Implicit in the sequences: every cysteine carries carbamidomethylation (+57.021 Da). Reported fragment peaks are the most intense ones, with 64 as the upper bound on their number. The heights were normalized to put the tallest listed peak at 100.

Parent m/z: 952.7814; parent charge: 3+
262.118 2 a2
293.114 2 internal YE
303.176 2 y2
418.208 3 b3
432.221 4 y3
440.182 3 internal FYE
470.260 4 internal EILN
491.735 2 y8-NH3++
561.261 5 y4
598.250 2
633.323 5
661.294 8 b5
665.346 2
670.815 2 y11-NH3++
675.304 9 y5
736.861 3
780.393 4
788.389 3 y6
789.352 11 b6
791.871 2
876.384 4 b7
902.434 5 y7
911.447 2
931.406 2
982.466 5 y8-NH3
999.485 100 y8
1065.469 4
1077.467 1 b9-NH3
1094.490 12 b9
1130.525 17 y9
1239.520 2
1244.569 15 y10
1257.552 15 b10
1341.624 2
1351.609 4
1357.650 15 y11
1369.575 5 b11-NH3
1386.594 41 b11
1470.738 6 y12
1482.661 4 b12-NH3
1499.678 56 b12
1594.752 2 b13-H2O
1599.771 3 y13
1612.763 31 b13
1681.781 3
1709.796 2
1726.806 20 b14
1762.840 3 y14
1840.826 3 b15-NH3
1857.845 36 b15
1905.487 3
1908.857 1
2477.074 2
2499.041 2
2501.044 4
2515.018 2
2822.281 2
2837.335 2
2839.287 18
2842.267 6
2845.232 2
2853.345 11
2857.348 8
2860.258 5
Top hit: [Formyl]-FNKDQQSAFYEILNMPNLNEEQR (prob. 40%)
Neutral mass: 2855.322 Da

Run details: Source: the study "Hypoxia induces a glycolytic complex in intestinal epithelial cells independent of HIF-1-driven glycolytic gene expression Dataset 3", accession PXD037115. This one is from Homo sapiens. Experimental condition: strain: Caco-2; material: cells. Protein cleavage by trypsin. For these measurements the instrument was Q Exactive. Fragment peaks have been charge-reduced to 1+ wherever their charge could be determined.